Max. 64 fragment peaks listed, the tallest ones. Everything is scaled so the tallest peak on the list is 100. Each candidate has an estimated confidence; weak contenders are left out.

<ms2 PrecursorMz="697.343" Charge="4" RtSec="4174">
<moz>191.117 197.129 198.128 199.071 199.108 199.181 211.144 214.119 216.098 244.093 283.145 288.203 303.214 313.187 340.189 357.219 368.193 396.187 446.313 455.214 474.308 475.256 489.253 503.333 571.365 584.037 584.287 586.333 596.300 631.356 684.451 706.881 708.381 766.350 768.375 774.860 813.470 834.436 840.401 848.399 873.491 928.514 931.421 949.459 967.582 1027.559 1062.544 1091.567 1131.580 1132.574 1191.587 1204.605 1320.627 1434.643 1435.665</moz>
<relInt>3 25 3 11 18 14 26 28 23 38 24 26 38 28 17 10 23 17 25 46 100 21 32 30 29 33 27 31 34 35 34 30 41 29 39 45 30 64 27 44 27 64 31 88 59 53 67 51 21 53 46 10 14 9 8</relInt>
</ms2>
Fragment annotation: 197.129 [VP internal], 211.144 [b2-NH3], 216.098 [NE-CO internal], 244.093 [NE internal], 288.203 [y2], 340.189 [PIE internal], 446.313 [a4], 455.214 [PIED internal], 474.308 [b4], 503.333 [y4], 571.365 [b5], 596.300 [y10 2+], 684.451 [b6], 766.350 [y13-NH3 2+], 774.860 [y13 2+], 834.436 [y7], 848.399 [y14 2+], 928.514 [b8], 949.459 [y8], 1062.544 [y9], 1091.567 [b9], 1191.587 [y10], 1320.627 [y11]
Suggested sequence: KVFVPIEDYFNNEELDSEDSKLR - near certain
Mods: none
Calculated monoisotopic mass: 2785.3447 Da
Intensity explained: 54%
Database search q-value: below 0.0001
From protein: Origin recognition complex subunit 3 (Orc3, Q9JK30)
Organism: Mus musculus
Precursor neutral mass: 2785.343 Da
Order taken from the database: K1-V4, E7-D8, S17-D19, S20-K21, L22-R23

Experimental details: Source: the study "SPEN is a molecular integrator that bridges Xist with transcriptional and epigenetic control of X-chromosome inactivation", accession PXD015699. Source organism: Mus musculus. Protease for the digest: trypsin. Mass spectrometer: Q Exactive HF-X. Fragmentation method: HCD.